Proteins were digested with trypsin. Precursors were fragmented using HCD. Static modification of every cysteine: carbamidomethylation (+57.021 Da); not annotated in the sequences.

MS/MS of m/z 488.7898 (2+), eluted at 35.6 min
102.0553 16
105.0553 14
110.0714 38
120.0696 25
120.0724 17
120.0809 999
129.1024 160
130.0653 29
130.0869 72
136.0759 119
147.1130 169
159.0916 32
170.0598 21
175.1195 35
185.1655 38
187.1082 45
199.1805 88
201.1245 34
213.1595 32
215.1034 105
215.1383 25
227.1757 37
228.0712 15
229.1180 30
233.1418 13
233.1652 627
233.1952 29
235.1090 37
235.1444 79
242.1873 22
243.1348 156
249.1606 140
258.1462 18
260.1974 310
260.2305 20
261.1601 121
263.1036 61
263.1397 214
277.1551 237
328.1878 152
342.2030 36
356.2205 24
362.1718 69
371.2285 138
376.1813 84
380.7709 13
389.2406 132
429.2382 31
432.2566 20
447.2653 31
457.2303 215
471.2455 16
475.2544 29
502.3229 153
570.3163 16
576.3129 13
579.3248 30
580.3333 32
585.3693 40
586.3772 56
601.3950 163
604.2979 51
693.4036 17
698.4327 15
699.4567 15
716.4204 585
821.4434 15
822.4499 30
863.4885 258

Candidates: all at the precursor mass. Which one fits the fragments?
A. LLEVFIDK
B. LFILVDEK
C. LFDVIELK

C, i.e. LFDVIELK. b and y ion matches: 4 for A, 4 for B and 9 for C.

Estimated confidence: confident, 99%
Ions assigned: Imm-F 120.0809, a2 233.1652, y6 716.4204, y2 260.1974, y7 863.4885, internal DVIE 457.2303, y1 147.1130, y5 601.3950, y1-H2O 129.1024, internal IE 243.1348, y4 502.3229, internal DVI 328.1878, y3-H2O 371.2285, y3 389.2406, b2 261.1601, internal DV 215.1034, y1-NH3 130.0869, internal FDV 362.1718, internal FD 263.1036, internal DV-CO 187.1082, internal VI-CO 185.1655, internal FD-CO 235.1090, internal VIE 342.2030, internal VI 213.1595, b4 475.2544, internal IE-CO 215.1383, internal IEL 356.2205, y2-H2O 242.1873, Imm-E 102.0553